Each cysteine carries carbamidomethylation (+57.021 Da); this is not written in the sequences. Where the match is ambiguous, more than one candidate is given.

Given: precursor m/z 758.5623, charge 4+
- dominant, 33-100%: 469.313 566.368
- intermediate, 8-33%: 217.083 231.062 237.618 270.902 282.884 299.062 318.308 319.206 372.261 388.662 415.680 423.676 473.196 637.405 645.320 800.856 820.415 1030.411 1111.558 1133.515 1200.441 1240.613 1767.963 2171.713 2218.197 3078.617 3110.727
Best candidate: AAPAKESSDDDDDDDDEESEEEAPPPKK
Probability: 90%
PTMs: none
Chemical formula: C121H183N31O60
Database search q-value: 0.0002
From protein: Nucleolin (ncl, A0A671Z3U5)
Position in protein: 143-170
Taxon: Sparus aurata
Residues whose order the peaks leave open: A1-D10, D11-E17, S19-E22, P26-K28
Annotated peaks: int. ES at 217.083, int. DD at 231.062, y6^2 at 319.206, y3 at 372.261, y4 at 469.313, y5 at 566.368, y6 at 637.405, y18^2 at 1030.411, y10 at 1111.558, y11 at 1240.613

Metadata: The sample material stems from Sparus aurata. Sample details: material: skin mucus; treatment: hypoxia. Enzyme: trypsin. The instrument in this experiment was Q Exactive.